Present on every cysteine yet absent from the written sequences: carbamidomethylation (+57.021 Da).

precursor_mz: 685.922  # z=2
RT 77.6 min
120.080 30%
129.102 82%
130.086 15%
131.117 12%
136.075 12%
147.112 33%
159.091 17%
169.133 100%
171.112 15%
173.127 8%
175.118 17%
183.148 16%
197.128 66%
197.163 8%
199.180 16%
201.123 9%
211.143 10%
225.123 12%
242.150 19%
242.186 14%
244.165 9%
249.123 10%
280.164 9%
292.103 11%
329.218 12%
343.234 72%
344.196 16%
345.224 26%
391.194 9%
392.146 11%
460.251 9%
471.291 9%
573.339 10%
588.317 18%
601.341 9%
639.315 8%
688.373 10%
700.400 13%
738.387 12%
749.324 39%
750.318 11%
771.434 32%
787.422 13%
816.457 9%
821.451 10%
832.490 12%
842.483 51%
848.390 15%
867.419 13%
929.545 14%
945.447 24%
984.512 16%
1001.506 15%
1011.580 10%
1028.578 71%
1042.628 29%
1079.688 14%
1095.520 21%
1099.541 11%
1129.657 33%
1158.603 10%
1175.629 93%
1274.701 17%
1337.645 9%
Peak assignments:
y1 +K	147.112
y3 +PV	343.234
y7	832.490
y9 +PI	1042.628
y10 +S	1129.657
b2 +KL	242.186
b3 +S	329.218
b7	816.457
b8 +L	929.545
y1-H2O	129.102
y1-NH3	130.086
b9-NH3	1011.580
imm. Y	136.075
Assignment: KLSPIYNLVPVK
Conf.: firm, 99%
Not ruled out: none close
Modified residues: none | Taxon: Homo sapiens | Observed mass: 1369.829 Da | Specificity: one end was not made by the enzyme

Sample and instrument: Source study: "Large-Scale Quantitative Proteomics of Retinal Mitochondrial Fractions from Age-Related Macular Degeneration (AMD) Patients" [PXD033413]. The analysed material came from Homo sapiens. The sample was digested using trypsin. The instrument used was Orbitrap Fusion Lumos.